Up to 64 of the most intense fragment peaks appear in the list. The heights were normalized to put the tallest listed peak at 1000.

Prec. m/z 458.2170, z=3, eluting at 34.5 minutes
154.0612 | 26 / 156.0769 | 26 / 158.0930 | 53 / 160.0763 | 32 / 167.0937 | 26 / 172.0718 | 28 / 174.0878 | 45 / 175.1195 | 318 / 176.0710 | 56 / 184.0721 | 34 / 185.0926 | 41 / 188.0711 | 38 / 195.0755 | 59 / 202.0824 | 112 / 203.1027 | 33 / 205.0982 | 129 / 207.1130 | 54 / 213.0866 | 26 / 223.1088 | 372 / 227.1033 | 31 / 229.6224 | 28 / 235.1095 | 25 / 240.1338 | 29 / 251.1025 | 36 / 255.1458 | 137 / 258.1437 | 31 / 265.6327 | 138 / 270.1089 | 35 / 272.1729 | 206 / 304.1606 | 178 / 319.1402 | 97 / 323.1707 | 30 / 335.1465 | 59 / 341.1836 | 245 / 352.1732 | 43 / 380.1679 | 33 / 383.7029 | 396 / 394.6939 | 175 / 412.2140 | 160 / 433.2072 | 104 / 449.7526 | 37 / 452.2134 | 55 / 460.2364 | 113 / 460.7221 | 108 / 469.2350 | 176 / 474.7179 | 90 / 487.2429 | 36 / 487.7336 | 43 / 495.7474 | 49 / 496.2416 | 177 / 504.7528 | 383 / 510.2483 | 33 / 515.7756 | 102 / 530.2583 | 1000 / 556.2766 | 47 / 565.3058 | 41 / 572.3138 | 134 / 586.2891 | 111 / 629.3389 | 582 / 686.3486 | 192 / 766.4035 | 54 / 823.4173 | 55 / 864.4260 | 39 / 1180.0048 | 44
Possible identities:
1. GGSYANGHGNSVPR (99%)
Calculated mass: 1371.6280 Da
Mass error: +0.9 ppm
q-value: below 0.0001
Source protein: FAD-dependent oxidoreductase 2 FAD-binding domain-containing protein (SPO1070, Q5LUI4)
Protein positions: 127-140
Observed mass: 1371.629 Da
Order not shown by the fragments: G1-S3, N10-V12
Fragment annotation: y6 (629.3389) | y7++ (383.7029) | y10++ (504.7528) | internal-SY-CO (223.1088) | y1 (175.1195) | y2 (272.1729) | y10-NH3++ (496.2416) | y9++ (469.2350) | y8++ (412.2140) | y2-NH3 (255.1458) | y5 (572.3138) | b3 (202.0824) | y11++ (586.2891) | y9-NH3++ (460.7221) | precursor-H2O+++ (452.2134) | y8 (823.4173) | internal-YA-CO (207.1130) | y7 (766.4035) | y1-NH3 (158.0930) | y10-H2O++ (495.7474) | a3 (174.0878) | internal-SY (251.1025) | b3-H2O (184.0721) | internal-ANGH (380.1679) | internal-NG (172.0718) | internal-YA (235.1095)

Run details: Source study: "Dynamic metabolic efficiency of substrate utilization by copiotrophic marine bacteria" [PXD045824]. Species listed for the study: Alteromonas macleodii and Ruegeria pomeroyi DSS-3. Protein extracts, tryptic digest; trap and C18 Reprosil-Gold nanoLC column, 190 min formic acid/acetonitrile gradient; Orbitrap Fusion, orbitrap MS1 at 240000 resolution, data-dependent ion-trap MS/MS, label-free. Sample details: strain: DSS-3; material: cells; medium: acetate. Proteins were digested with trypsin. Spectra from Orbitrap Fusion.